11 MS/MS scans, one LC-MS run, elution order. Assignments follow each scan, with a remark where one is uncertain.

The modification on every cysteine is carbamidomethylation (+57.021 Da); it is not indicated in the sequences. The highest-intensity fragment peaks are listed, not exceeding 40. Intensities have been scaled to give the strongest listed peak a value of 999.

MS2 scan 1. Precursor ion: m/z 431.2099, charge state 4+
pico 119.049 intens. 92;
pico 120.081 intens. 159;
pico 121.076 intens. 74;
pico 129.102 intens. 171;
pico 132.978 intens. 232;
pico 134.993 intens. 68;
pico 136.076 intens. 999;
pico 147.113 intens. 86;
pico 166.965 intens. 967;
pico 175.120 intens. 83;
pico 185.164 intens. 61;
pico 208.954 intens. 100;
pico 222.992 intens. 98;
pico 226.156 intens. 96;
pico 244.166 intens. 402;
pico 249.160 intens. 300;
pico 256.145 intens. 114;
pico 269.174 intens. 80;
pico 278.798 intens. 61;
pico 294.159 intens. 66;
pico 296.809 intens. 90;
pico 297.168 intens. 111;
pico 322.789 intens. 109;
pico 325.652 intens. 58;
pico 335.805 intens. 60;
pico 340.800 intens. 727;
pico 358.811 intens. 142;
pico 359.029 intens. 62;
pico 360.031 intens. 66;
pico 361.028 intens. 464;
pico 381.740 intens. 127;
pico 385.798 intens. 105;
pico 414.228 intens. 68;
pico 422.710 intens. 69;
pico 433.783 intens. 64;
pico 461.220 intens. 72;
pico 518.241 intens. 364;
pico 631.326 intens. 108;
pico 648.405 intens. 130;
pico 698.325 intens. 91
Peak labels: none
Proposed sequence: not identified
Observed mass: 1720.810 Da

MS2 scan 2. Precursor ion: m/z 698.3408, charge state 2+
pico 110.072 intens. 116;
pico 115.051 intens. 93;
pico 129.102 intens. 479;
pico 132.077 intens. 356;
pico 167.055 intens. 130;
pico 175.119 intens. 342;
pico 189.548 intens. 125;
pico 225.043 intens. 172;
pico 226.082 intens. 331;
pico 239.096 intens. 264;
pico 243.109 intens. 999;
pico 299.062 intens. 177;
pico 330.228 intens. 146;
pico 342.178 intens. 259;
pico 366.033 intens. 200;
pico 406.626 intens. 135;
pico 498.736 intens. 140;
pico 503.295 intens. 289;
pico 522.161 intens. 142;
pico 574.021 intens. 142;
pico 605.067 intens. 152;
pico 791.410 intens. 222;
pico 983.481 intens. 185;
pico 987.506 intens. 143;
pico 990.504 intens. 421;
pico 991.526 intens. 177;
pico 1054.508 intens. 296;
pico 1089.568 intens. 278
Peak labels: none
Proposed sequence: not identified
Observed mass: 1394.667 Da

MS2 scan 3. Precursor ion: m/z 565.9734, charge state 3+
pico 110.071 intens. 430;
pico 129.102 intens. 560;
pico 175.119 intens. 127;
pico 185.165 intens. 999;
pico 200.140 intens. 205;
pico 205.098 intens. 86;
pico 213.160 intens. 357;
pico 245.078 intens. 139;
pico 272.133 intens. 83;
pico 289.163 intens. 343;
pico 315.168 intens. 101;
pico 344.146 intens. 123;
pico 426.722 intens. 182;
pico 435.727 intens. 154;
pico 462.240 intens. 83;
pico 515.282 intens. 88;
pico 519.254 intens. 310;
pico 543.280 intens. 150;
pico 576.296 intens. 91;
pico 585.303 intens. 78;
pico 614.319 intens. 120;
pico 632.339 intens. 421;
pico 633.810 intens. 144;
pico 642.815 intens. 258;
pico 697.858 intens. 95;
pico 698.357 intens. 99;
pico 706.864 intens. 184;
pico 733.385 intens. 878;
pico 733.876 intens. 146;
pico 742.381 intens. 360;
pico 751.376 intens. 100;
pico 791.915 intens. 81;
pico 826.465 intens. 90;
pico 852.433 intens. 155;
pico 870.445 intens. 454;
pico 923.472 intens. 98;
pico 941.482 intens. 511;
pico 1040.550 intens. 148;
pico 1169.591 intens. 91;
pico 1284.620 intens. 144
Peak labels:
110.07	immonium H
426.72	y7-H2O^2
435.73	y7^2
462.24	y8-H2O^2
733.39	y6
852.43	y7-H2O
870.45	y7
923.47	y8-H2O
941.48	y8
Proposed sequence: TLQELR[+14.0157]AHENEITK
ID confidence: 0.25
Observed mass: 1694.898 Da

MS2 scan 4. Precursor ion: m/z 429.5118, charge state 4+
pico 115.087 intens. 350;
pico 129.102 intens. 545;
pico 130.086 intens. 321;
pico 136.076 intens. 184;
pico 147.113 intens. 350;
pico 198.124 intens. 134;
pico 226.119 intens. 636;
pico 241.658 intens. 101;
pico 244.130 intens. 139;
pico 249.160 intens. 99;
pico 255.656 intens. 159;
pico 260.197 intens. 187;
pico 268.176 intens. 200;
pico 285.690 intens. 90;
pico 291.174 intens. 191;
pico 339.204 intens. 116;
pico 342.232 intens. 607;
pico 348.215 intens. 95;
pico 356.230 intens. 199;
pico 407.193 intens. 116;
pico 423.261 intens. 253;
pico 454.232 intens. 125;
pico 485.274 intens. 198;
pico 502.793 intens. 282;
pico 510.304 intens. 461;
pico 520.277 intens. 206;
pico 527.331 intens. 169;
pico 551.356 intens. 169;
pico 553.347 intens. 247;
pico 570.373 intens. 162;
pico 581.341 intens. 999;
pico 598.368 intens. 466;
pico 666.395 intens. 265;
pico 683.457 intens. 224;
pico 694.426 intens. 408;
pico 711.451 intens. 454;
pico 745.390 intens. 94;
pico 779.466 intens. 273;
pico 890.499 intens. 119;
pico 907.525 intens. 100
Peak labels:
129.10	y1-H2O
130.09	y1-NH3
136.08	immonium Y
147.11	y1
198.12	internal-PQ-CO
226.12	internal-PQ
244.13	internal-DK
255.66	b4-NH3^2
260.20	y2
268.18	b2-NH3
291.17	b5-NH3^2
339.20	internal-IPQ
356.23	b6^2
407.19	internal-DKY
423.26	y3
454.23	internal-PQID
485.27	internal-QIDK
502.79	y8^2
510.30	b4-NH3
520.28	internal-IDKY
527.33	b4
551.36	y4
570.37	a5
581.34	b5-NH3
598.37	b5
683.46	a6
694.43	b6-NH3
711.45	b6
745.39	internal-PQIDKY
779.47	y6
890.50	y7-NH3
907.53	y7
Proposed sequence: KRIEAIPQIDKYLK
ID confidence: 0.99
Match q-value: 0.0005
Observed mass: 1714.018 Da
Order taken from the database: K1-E4, I9-D10

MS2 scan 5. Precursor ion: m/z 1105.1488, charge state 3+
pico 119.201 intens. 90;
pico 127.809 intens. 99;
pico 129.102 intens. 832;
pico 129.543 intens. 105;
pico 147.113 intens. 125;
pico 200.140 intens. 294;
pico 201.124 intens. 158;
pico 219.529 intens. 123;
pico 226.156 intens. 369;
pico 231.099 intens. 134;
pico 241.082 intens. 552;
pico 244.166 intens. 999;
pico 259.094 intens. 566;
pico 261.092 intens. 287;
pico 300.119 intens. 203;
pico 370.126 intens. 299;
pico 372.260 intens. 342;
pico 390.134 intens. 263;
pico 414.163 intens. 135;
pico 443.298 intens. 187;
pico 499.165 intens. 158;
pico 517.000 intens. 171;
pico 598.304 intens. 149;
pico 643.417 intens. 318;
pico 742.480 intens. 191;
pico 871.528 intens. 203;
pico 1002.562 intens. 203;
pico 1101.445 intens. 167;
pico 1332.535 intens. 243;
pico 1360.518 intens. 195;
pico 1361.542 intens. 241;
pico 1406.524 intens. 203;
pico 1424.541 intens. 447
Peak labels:
129.10	y1-H2O
147.11	y1
226.16	y2-H2O
241.08	b2-NH3
244.17	y2
300.12	internal-PSD
370.13	b3-NH3
372.26	y3
390.13	internal-EEM
414.16	internal-PSDN
443.30	y4
499.17	b4-NH3
643.42	y6
742.48	y7
871.53	y8
1002.56	y9
Proposed sequence: QEEEEMDFRSGSPSDNSGAEEMEVSLAKPK
ID confidence: 0.90
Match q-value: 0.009
Observed mass: 3312.425 Da
Order taken from the database: Q1-E21, S25-L26

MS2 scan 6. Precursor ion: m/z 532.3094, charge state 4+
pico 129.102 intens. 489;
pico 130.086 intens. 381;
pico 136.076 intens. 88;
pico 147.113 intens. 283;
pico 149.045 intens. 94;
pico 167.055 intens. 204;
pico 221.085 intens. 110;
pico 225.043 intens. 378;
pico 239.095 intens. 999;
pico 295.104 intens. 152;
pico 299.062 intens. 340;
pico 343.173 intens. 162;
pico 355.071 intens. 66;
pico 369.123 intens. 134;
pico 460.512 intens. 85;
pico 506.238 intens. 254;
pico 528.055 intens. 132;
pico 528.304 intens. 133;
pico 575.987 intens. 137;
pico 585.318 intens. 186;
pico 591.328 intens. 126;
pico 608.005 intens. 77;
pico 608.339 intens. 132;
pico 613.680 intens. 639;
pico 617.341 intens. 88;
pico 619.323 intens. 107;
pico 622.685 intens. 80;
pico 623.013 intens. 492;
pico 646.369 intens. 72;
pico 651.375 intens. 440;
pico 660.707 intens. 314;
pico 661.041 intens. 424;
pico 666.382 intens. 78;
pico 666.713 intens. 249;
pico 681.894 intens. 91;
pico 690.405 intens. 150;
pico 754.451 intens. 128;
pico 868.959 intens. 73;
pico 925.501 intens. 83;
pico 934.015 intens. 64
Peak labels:
129.10	y1-H2O
130.09	y1-NH3
136.08	immonium Y
147.11	y1
343.17	b3
506.24	b4
528.06	precursor-NH3^4
528.30	precursor-NH3^4 isotope
585.32	b13^3
591.33	a5
619.32	b5
623.01	b14^3
660.71	b15^3
661.04	b15^3 isotope
681.89	y10-NH3^2
690.41	y10^2
754.45	y11^2
868.96	b13-NH3^2
925.50	b14-NH3^2
934.02	b14^2
Proposed sequence: RGEYIKTWRPRYFLLK
ID confidence: 0.90
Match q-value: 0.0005
Observed mass: 2125.208 Da
Order taken from the database: R1-E3, T7-F13

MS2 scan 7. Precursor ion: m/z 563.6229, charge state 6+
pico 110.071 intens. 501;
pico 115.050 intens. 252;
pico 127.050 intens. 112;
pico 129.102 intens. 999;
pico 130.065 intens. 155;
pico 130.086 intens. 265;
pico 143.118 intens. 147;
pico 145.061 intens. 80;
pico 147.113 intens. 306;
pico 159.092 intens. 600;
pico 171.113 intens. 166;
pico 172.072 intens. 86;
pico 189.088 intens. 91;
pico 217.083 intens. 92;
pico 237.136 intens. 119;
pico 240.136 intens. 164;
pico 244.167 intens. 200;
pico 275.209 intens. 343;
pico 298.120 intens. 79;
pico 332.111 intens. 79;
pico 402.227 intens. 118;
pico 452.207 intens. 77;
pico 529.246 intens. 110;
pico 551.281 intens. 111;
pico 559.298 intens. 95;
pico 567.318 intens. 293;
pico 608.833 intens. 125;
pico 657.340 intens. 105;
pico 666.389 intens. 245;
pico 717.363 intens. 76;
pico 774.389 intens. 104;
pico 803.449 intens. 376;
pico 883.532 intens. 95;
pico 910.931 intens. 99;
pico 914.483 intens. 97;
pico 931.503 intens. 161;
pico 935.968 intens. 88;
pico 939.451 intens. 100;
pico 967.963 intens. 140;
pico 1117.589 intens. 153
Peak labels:
110.07	immonium H
115.05	internal-GG
127.05	internal-GS-H2O
129.10	y1-H2O
130.09	y1-NH3
143.12	a2
145.06	internal-GS
147.11	y1
159.09	immonium W
171.11	b2
172.07	internal-GGG
189.09	internal-SE-CO
217.08	internal-SE
237.14	internal-HV
275.21	y2
332.11	internal-SED
402.23	y6^2
452.21	internal-WQH
529.25	internal-HVYE
551.28	internal-VWQH
559.30	y8^2
567.32	y4
608.83	y9^2
666.39	y5
803.45	y6
914.48	y7-NH3
931.50	y7
1117.59	y8
Proposed sequence: LGGGSEDAKEIM[+15.9949]QHRFFAGIVWQHVYEKK
ID confidence: 0.90
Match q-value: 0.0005
Observed mass: 3375.694 Da
Order taken from the database: L1-G2, G3-I20, Y26-E27

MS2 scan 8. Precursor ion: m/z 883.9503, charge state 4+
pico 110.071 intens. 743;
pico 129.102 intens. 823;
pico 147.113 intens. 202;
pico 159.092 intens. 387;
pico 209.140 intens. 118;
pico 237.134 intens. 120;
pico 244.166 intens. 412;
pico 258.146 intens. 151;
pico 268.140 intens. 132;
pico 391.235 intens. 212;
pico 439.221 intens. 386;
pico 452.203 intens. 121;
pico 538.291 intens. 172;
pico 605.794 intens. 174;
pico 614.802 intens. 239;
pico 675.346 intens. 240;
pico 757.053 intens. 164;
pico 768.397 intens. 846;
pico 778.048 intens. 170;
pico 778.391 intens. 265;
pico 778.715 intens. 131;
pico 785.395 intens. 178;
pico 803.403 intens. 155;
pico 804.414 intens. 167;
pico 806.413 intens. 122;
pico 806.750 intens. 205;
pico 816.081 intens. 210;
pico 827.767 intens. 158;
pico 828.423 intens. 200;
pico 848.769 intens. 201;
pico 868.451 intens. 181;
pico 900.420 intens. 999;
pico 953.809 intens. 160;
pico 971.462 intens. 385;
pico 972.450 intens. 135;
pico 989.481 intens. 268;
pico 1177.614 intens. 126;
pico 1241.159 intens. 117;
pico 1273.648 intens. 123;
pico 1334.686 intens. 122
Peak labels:
110.07	immonium H
129.10	y1-H2O
147.11	y1
159.09	immonium W
209.14	internal-HV-CO
237.13	internal-HV
258.15	y2-H2O
268.14	b2-NH3
439.22	y3
452.20	internal-WQH
538.29	y4
605.79	b12-H2O^2
614.80	b12^2
675.35	y5
778.05	b21^3
785.40	b8
803.40	y6
848.77	b23^3
900.42	b9
971.46	b10
972.45	y7-NH3
989.48	y7
Proposed sequence: QRLGGGSEDAKEIM[+15.9949]QHRFFAGIVWQHVYEK
ID confidence: 0.90
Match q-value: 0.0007
Observed mass: 3531.772 Da
Order taken from the database: Q1-E8, K11-E12, I13-G21, I22-V23, Y28-E29

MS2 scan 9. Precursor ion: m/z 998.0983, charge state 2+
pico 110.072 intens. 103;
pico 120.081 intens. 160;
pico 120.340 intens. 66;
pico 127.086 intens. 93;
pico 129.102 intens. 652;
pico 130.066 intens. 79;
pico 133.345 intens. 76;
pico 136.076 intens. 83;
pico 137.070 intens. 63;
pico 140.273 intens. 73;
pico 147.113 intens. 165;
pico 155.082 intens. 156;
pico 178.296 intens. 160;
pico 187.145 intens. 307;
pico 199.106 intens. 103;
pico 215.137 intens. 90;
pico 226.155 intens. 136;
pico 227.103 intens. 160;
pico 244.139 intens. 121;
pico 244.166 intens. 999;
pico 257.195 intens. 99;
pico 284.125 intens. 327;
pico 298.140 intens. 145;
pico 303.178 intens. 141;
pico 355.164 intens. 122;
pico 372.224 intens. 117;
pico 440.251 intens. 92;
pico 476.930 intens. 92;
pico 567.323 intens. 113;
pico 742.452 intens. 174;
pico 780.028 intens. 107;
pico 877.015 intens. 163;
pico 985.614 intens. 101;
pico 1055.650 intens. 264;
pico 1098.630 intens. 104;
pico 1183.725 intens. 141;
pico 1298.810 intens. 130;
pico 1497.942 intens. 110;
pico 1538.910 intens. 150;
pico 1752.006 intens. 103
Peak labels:
129.10	y1-H2O
147.11	y1
187.15	a2
215.14	b2
226.16	y2-H2O
244.17	y2
284.13	internal-GPE
298.14	internal-PEA
355.16	internal-GPEA
372.22	internal-KKD
440.25	b9-H2O^2
985.61	y9
1298.81	y12
1497.94	y14
1752.01	b17
Proposed sequence: TLGPEAKSLLSGLLKKDPK
ID confidence: 0.90
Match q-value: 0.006
Observed mass: 1994.182 Da
Order taken from the database: T1-L2, G3-E5, A6-K7, S8-L10, S11-D17

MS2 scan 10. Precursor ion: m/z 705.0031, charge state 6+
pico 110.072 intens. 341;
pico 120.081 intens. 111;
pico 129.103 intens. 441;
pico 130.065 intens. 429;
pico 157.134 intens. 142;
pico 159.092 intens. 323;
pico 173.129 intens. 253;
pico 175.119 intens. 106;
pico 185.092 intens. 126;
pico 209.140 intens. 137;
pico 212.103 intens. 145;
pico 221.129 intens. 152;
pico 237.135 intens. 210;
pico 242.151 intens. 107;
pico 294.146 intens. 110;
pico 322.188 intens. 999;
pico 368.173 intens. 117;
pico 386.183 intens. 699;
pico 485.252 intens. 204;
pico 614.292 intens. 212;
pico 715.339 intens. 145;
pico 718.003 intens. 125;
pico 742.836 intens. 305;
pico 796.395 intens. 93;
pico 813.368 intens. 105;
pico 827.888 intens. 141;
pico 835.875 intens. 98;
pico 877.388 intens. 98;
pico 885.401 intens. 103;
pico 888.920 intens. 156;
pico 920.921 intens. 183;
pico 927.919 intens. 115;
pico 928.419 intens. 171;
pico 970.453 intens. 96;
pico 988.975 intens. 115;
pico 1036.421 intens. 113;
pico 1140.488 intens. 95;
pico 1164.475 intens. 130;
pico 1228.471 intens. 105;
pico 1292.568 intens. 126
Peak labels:
110.07	immonium H
120.08	immonium F
159.09	immonium W
175.12	y1
209.14	internal-HV-CO
221.13	a2
237.14	internal-HV
242.15	internal-IQ
322.19	y2
368.17	b3-H2O
386.18	b3
485.25	b4
614.29	b5
715.34	b6
742.84	b12^2
827.89	y13^2
835.88	b13^2
877.39	b14-H2O^2
885.40	y14^2
888.92	y15-CH4SO^2
920.92	y15^2
927.92	b15-H2O^2
928.42	b15-NH3^2
970.45	y16^2
1036.42	y8-CH4SO
1164.48	y9-CH4SO
1228.47	y9
1292.57	y10-CH4SO
Proposed sequence: TFHVETPEEREEWTTAIQTVADGLKKQEEEEM[+15.9949]DFR
ID confidence: 0.90
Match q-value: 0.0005
Observed mass: 4223.975 Da
Order taken from the database: T1-H3, P7-E12, T14-T19, G23-K26, Q27-D33

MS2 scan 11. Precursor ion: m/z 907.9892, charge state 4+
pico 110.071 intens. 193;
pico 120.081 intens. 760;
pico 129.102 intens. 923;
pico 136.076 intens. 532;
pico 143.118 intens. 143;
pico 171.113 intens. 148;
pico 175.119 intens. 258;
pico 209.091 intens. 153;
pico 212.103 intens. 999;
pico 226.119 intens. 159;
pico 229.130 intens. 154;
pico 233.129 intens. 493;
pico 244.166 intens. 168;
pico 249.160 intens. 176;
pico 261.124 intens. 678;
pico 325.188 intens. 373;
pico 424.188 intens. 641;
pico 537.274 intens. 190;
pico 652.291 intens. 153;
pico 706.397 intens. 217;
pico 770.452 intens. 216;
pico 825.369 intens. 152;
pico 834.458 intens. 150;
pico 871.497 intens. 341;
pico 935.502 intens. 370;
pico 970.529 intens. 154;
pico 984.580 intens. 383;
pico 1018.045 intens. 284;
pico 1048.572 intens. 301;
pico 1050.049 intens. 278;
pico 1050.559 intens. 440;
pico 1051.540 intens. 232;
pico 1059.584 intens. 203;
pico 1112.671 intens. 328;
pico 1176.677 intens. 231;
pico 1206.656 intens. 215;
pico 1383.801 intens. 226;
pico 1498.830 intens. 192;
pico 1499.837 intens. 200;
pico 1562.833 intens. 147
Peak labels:
120.08	immonium F
136.08	immonium Y
175.12	y1
226.12	b2-NH3
325.19	internal-PNL
424.19	internal-PYY
537.27	internal-LPYY
706.40	y6
770.45	y7-CH4SO
834.46	y7
871.50	y8-CH4SO
935.50	y8
1018.05	y18-CH4SO^2
1048.57	y9
1050.05	y18^2
1050.56	y18^2 isotope
1059.58	b9
1176.68	y10
1206.66	b10
1383.80	y13-CH4SO
1498.83	y14-CH4SO
1499.84	y14-CH4SO isotope
1562.83	y14
Proposed sequence: NKKFELGLEFPNLPYYIDGDVKLTQSM[+15.9949]AIIR
ID confidence: 0.90
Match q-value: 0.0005
Observed mass: 3627.928 Da
Order taken from the database: N1-E9, P11-L13, P14-I17, D18-V21, S26-I30

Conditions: Taxonomy: Homo sapiens. Sample conditions: strain: HEK293T; material: cells; genotype: HA-AKT1 overexpression; time: 48 h post transfection; extract: HA immunoprecipitation, AKT1 gel band. For digestion, trypsin was used. Spectra were acquired by HCD fragmentation; the instrument was Orbitrap Fusion Lumos.